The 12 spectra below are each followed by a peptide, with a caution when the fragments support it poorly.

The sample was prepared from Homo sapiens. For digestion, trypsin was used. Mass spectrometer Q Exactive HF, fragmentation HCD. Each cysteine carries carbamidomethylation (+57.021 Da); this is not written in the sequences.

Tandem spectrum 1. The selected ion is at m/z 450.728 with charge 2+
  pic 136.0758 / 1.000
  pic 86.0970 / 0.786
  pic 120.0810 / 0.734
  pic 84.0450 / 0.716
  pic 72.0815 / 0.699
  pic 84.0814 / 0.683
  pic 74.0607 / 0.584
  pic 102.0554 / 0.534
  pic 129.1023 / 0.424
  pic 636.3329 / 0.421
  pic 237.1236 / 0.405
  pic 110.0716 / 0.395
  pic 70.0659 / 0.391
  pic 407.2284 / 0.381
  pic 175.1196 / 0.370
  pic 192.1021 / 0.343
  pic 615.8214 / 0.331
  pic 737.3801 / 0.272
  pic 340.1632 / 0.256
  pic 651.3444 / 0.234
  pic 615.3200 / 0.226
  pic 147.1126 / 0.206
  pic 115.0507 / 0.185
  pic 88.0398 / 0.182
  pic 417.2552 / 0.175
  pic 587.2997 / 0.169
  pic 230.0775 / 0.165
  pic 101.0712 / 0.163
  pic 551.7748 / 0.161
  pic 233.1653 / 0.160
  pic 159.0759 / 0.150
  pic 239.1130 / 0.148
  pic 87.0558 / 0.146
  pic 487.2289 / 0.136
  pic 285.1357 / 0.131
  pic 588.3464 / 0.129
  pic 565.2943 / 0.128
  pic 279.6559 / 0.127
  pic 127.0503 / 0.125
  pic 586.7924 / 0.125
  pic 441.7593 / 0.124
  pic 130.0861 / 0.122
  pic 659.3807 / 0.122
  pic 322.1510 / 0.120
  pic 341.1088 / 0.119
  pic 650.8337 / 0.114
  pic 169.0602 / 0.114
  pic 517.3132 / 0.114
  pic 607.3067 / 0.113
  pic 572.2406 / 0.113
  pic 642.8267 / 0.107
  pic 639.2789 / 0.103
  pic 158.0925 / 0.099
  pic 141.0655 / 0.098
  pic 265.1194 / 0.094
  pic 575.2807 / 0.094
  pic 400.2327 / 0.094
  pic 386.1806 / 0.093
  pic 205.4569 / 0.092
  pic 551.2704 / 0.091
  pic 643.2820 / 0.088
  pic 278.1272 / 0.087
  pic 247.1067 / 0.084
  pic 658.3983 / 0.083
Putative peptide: YTAGTPYK
Match confidence: 0.85
Competing matches: another sequence or form (prob. 0.15)
What each peak is: 147.1126 y1, 407.2284 y3, 565.2943 y5, 636.3329 y6, 737.3801 y7, 265.1194 b2, 129.1023 y1-H2O, 130.0861 y1-NH3, 247.1067 b2-H2O, 237.1236 a2, 70.0659 immonium P, 74.0607 immonium T, 84.0814 immonium K-NH3, 136.0758 immonium Y

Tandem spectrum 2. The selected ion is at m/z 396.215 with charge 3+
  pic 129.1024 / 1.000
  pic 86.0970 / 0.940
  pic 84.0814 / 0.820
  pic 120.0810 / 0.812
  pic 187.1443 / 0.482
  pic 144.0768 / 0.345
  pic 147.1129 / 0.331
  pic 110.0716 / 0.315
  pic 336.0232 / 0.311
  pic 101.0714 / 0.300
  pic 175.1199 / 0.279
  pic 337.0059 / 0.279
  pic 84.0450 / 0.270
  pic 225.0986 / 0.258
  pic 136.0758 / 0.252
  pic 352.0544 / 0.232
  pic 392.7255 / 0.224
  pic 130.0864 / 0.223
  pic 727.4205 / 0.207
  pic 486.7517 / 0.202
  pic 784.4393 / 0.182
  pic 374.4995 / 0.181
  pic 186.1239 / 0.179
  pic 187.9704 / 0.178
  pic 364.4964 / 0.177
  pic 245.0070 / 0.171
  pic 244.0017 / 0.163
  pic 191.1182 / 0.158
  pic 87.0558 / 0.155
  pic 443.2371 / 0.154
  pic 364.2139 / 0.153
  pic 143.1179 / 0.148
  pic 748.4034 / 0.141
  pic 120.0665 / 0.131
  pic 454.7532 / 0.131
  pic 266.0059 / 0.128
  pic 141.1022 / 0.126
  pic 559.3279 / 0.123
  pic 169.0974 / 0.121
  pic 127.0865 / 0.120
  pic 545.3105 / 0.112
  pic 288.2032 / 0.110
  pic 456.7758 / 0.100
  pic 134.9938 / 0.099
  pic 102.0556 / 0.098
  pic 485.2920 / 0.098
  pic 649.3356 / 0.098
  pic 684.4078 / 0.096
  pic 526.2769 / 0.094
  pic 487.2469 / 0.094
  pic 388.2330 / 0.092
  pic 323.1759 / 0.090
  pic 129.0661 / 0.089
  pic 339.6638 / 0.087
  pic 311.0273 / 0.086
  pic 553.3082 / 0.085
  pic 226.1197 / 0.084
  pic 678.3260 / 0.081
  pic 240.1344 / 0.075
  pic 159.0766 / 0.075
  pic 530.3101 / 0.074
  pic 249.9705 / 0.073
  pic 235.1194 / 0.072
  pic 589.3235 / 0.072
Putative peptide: unidentified

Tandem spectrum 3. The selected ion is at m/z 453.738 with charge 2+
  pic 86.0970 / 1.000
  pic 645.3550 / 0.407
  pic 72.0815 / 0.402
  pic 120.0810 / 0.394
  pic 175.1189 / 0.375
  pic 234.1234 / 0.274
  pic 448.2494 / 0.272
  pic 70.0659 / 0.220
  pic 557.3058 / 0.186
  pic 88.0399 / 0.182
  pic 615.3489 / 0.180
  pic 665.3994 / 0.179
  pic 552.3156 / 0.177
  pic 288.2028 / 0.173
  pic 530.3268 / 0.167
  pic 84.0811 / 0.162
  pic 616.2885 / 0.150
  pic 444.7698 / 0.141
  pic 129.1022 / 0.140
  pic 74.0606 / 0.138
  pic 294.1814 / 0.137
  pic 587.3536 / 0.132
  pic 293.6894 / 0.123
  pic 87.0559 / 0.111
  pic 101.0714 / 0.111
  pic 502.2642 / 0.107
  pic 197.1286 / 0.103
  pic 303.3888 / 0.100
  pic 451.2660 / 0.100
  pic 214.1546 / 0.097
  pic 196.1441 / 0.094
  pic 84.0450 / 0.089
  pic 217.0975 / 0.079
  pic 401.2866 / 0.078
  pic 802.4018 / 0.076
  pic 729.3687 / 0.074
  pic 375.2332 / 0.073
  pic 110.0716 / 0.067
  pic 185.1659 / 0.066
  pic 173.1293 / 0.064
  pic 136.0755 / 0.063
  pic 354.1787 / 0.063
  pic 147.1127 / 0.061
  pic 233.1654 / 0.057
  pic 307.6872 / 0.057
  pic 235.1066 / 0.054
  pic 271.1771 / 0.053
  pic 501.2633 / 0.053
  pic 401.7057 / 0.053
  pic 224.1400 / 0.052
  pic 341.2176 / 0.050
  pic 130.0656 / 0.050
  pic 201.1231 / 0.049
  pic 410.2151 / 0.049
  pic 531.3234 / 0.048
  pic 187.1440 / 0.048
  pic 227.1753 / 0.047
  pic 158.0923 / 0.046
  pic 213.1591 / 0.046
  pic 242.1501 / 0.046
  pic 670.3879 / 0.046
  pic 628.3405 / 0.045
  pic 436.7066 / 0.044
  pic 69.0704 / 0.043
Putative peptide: NFDEILR
Match confidence: 0.90
What each peak is: 175.1189 y1, 288.2028 y2, 401.2866 y3, 530.3268 y4, 645.3550 y5, 158.0923 y1-NH3, 271.1771 y2-NH3, 87.0559 a1, 234.1234 a2, 84.0450 immonium E-H2O, 86.0970 immonium L/I, 88.0399 immonium D, 120.0810 immonium F

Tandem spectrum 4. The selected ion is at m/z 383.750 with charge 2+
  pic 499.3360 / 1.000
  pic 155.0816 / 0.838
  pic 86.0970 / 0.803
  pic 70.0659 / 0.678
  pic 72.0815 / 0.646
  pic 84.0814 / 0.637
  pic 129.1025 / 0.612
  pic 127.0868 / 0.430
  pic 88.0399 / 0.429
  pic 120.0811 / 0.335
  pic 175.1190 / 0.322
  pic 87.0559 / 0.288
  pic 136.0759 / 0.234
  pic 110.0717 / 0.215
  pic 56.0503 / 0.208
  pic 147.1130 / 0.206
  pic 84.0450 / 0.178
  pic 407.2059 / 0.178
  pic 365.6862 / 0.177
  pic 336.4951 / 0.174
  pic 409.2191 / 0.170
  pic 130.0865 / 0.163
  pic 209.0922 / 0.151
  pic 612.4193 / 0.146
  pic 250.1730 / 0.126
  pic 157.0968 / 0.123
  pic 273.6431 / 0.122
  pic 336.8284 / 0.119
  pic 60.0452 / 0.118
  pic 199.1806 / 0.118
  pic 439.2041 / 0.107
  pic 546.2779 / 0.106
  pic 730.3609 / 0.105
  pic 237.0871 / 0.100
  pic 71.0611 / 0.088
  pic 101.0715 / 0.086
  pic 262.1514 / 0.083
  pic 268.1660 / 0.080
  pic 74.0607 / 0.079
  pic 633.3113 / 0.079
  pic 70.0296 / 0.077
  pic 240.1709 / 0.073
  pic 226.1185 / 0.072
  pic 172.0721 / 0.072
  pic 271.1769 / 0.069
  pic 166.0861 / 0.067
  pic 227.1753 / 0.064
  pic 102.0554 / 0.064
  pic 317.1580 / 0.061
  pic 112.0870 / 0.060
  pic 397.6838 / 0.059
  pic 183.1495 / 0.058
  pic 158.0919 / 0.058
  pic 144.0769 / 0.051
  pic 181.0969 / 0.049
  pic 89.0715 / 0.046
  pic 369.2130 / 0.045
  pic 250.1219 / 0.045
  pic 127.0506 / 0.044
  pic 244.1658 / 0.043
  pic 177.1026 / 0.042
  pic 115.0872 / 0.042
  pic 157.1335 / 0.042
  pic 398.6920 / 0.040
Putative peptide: no confident match

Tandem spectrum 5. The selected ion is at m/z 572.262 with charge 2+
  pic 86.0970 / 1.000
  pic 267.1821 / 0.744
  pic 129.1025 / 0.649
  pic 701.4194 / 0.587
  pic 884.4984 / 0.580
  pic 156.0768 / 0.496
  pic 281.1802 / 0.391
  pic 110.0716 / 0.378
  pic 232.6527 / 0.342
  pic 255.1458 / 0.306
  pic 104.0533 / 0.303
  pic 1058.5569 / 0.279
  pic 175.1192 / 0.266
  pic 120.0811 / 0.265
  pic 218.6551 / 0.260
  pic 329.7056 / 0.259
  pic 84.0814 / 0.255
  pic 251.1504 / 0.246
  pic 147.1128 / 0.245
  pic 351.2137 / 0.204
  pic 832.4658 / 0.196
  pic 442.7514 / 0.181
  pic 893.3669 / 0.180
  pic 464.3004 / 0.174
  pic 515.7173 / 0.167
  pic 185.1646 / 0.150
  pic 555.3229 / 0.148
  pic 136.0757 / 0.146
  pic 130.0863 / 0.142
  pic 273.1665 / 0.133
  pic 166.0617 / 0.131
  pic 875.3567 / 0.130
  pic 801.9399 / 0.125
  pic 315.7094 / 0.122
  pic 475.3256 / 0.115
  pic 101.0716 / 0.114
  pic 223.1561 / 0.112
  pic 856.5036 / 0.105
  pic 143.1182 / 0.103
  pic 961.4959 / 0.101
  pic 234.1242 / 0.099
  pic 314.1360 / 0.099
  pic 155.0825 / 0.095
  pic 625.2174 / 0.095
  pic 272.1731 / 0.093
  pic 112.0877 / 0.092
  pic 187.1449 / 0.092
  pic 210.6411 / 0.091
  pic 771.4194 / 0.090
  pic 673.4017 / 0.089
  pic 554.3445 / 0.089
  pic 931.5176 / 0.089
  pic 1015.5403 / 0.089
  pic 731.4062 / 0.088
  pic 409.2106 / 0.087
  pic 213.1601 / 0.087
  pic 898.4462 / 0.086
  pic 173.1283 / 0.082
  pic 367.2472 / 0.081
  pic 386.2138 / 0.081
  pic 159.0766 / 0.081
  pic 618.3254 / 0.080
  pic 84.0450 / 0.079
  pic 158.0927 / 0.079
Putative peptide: not identified

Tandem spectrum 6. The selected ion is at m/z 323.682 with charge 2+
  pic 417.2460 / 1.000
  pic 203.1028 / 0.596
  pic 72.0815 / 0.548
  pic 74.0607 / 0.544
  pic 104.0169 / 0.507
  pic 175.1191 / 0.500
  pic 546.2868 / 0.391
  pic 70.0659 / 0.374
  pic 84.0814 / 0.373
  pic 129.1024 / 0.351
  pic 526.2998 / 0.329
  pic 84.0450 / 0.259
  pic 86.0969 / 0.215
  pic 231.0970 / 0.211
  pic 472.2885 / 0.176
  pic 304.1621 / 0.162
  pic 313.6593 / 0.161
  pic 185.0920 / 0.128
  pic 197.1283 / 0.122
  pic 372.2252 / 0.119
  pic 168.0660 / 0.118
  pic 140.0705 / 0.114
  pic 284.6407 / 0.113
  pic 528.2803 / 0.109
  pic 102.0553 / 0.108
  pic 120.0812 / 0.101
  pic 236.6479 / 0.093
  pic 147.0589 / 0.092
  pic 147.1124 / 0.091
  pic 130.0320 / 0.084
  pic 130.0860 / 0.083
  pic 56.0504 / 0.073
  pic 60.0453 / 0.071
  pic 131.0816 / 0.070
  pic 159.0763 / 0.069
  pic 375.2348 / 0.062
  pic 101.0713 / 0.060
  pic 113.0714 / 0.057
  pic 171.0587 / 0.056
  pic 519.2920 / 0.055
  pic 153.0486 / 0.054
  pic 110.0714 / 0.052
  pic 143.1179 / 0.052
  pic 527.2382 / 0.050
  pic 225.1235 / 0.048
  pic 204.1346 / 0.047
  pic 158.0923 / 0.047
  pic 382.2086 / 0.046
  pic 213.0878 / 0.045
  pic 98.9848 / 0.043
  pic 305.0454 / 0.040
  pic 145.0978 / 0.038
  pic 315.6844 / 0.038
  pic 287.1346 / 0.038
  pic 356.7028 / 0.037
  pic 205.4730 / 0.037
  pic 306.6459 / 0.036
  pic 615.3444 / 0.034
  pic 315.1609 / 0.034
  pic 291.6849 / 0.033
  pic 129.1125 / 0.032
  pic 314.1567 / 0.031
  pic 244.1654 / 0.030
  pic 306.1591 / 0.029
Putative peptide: not identified

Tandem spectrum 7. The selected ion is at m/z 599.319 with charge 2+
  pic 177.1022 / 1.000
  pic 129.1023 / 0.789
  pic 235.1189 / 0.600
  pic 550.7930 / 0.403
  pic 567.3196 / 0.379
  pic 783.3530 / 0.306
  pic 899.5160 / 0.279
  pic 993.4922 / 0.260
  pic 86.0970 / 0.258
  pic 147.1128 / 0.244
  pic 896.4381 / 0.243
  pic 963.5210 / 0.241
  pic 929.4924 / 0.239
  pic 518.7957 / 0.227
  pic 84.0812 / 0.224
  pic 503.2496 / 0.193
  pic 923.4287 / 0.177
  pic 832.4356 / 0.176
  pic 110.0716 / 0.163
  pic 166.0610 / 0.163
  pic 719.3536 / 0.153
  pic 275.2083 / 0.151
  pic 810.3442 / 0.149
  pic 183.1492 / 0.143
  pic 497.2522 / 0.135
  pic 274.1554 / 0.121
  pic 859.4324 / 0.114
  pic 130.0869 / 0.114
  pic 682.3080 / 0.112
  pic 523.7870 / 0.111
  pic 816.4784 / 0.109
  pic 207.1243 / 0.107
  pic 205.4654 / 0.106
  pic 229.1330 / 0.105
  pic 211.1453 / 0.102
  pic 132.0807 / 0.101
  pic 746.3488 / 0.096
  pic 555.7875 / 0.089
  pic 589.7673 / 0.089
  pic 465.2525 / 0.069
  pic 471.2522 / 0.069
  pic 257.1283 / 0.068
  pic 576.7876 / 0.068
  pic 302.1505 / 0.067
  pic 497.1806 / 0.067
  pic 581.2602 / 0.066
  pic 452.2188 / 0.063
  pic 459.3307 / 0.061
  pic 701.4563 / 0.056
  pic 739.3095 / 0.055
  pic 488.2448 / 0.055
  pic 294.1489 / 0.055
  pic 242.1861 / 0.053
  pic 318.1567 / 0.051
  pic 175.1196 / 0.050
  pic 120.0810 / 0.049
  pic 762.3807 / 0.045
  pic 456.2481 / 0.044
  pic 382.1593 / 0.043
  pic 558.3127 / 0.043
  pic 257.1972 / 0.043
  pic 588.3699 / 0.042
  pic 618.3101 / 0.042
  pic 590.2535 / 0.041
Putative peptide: none found

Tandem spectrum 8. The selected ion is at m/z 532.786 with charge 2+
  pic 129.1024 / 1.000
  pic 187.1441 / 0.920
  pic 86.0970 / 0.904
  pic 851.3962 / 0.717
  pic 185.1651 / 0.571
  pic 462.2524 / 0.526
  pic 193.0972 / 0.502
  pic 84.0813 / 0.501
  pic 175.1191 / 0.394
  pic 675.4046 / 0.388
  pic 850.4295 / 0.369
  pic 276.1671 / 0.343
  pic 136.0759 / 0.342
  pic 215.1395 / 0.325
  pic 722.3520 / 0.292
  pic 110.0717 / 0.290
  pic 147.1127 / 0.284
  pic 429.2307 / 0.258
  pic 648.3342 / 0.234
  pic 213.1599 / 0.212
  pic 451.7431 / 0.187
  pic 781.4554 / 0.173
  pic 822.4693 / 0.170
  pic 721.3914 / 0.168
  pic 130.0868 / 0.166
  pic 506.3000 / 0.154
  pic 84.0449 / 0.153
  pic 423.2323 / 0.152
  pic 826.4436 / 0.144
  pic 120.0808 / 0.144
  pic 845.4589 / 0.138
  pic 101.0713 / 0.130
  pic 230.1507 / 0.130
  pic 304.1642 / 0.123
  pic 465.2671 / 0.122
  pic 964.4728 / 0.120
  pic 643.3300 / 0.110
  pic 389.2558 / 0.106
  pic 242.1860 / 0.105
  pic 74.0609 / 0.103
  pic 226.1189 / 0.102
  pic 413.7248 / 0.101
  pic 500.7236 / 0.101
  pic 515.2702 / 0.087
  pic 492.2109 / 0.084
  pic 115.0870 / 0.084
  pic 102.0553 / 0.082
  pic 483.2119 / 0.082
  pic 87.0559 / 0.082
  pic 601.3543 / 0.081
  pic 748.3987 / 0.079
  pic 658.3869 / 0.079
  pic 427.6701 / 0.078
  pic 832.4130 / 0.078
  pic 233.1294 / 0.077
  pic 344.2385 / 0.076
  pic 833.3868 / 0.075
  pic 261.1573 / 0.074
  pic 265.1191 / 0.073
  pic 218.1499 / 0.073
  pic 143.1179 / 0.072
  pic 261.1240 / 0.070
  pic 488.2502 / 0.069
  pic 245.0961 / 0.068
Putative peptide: TLETNPYVK
Match confidence: 0.75
Competing matches: another sequence or form (prob. 0.25)
What each peak is: 147.1127 y1, 506.3000 y4, 721.3914 y6, 850.4295 y7, 215.1395 b2, 129.1024 y1-H2O, 130.0868 y1-NH3, 832.4130 y7-H2O, 74.0609 a1, 187.1441 a2, 84.0449 immonium E-H2O, 84.0813 immonium K-NH3, 86.0970 immonium L/I, 87.0559 immonium N, 102.0553 immonium E, 136.0759 immonium Y

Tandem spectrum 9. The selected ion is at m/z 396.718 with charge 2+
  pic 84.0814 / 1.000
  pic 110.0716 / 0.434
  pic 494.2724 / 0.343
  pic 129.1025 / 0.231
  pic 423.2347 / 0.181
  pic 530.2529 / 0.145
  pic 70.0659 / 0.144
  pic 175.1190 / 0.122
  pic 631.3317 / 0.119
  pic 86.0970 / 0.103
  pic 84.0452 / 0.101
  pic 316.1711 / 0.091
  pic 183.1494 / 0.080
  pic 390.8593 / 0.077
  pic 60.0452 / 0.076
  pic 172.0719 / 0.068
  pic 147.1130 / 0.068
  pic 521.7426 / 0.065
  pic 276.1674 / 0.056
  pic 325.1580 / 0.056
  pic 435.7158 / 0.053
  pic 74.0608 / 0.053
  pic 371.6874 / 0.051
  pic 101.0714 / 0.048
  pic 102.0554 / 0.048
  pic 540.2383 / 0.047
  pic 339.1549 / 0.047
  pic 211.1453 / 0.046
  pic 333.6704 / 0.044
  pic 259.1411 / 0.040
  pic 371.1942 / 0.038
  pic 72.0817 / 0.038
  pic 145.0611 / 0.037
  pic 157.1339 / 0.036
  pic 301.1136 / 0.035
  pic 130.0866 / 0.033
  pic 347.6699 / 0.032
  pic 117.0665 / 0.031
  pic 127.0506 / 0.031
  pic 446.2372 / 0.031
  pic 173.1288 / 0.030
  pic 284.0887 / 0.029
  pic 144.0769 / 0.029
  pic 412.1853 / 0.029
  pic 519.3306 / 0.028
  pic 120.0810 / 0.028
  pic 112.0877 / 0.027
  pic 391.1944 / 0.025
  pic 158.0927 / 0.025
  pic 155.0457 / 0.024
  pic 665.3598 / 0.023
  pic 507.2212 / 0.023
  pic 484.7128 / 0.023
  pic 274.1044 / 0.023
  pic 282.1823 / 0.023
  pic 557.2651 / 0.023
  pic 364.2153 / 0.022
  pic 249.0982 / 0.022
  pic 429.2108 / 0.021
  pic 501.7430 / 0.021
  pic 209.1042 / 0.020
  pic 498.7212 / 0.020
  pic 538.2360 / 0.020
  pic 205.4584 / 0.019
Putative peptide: no confident match

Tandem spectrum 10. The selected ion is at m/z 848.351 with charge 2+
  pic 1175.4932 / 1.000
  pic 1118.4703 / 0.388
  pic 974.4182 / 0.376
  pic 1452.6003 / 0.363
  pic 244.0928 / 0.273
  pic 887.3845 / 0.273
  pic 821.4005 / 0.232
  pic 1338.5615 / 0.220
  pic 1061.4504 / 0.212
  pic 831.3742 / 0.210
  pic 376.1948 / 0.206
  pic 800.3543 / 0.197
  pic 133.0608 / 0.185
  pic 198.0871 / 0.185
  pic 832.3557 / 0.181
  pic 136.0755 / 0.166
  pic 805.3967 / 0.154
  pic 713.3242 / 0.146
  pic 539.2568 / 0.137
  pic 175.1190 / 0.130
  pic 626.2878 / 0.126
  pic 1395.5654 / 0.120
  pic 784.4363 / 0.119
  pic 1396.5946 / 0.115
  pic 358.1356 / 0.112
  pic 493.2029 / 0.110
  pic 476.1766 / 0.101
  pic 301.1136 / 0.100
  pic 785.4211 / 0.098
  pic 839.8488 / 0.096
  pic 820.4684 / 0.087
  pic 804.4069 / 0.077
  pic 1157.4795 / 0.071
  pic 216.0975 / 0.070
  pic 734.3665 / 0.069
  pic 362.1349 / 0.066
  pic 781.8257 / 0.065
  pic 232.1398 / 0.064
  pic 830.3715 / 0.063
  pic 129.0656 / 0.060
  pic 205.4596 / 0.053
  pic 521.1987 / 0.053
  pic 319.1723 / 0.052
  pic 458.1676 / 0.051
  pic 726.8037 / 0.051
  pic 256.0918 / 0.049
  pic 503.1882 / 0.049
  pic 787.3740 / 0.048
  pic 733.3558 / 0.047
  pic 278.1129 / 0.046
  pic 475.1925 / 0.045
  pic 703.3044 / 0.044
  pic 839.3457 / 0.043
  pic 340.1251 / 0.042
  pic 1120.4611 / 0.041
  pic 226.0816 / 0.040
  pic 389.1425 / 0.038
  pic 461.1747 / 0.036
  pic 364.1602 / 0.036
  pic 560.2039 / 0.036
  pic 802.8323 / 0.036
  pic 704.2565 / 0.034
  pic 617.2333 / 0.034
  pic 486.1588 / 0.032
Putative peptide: not identified

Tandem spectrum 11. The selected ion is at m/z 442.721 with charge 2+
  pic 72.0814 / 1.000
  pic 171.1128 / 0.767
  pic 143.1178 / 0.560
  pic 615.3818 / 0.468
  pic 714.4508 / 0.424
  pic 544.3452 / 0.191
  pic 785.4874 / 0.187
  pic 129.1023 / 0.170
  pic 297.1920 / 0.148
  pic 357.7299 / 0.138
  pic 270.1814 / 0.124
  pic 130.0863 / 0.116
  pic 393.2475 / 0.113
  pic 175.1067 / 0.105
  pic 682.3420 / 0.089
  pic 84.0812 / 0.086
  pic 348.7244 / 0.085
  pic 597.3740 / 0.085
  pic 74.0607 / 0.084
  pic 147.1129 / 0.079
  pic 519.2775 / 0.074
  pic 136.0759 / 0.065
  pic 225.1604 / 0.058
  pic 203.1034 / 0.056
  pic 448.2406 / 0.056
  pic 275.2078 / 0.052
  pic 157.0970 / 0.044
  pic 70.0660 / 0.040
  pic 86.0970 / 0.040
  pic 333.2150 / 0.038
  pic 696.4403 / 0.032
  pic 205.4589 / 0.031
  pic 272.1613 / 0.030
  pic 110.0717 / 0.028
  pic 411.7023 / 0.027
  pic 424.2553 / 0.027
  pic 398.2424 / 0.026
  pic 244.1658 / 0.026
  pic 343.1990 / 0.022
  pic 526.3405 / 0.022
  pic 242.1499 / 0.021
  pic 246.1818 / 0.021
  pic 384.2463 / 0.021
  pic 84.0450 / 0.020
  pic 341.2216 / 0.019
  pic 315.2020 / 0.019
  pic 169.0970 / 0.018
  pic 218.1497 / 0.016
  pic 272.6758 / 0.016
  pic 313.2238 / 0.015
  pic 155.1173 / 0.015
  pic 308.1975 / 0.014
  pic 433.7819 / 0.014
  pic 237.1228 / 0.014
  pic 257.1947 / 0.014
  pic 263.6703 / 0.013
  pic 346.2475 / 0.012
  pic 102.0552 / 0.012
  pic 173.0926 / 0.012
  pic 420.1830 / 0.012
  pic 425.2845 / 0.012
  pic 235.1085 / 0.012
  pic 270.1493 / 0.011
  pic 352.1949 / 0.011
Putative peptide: TTEDYKK
Match confidence: 0.35
Competing matches: another sequence or form (prob. 0.65)
What each peak is: 147.1129 y1, 275.2078 y2, 682.3420 y5, 203.1034 b2, 129.1023 y1-H2O, 130.0863 y1-NH3, 257.1947 y2-H2O, 74.0607 a1, 175.1067 a2, 84.0450 immonium E-H2O, 84.0812 immonium K-NH3, 102.0552 immonium E, 136.0759 immonium Y

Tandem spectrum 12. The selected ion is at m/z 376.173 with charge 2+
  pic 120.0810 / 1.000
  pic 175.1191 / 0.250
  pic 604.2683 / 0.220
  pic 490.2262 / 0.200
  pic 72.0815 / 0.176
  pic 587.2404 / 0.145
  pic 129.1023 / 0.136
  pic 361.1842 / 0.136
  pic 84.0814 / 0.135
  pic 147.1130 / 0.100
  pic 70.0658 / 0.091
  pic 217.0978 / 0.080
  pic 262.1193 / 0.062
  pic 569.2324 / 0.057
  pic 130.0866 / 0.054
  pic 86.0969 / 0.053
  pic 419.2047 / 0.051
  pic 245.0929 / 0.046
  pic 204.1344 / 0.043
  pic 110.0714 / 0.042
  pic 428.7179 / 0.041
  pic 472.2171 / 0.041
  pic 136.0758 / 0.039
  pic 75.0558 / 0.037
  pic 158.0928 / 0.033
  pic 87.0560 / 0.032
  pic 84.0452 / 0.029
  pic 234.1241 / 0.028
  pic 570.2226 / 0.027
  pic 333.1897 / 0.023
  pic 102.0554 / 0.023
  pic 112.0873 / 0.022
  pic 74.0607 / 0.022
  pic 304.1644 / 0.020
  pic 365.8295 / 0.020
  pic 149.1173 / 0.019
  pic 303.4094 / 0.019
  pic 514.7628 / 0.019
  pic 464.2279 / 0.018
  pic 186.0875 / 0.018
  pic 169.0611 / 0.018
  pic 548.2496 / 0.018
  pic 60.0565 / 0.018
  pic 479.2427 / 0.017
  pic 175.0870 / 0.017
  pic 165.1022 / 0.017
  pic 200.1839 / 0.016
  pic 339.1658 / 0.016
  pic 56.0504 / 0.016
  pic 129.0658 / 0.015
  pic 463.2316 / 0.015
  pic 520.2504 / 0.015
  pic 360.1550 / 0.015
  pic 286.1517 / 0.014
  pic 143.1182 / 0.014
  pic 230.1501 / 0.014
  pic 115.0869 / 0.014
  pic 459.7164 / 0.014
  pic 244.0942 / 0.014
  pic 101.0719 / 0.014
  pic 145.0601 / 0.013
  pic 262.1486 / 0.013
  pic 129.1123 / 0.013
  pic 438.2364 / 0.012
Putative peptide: GADFGER
Match confidence: 0.25
Competing matches: another sequence or form (prob. 0.75)
What each peak is: 175.1191 y1, 304.1644 y2, 361.1842 y3, 129.0658 b2, 244.0942 b3, 158.0928 y1-NH3, 286.1517 y2-H2O, 101.0719 a2, 84.0452 immonium E-H2O, 102.0554 immonium E, 112.0873 immonium R-NH3, 120.0810 immonium F, 129.1123 immonium R